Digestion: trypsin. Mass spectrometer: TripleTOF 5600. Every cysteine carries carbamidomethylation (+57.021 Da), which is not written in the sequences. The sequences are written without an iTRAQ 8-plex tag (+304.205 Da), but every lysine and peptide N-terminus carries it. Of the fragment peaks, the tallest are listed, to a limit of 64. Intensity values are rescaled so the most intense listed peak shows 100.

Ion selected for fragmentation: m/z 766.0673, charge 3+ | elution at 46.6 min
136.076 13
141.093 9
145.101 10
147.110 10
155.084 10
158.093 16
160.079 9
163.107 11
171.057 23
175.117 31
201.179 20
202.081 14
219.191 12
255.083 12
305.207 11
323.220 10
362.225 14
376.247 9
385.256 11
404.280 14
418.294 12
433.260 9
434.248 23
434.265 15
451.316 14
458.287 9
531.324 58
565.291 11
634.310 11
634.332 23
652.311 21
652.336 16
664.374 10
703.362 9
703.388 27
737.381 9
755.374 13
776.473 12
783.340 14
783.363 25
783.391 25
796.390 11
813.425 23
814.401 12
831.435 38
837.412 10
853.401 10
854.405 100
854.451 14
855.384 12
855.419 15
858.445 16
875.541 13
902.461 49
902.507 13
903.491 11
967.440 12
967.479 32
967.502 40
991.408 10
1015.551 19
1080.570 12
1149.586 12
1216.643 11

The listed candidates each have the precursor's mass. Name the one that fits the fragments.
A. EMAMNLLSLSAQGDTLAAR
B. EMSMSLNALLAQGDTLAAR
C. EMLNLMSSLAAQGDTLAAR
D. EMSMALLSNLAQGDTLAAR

(D)

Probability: 99%
Fragment assignments: y1 175.117, y5 531.324, y7 703.362, y8 831.435, y9 902.461, y10 1015.551, y12 1216.643, b1 434.248, b2 565.291, b3 652.336, b4 783.363, b5 854.405, b6 967.479, b7 1080.570, y1-NH3 158.093, y8-H2O 813.425, y8-NH3 814.401, b3-H2O 634.310, b8-H2O 1149.586, a4 755.374, SN internal 202.081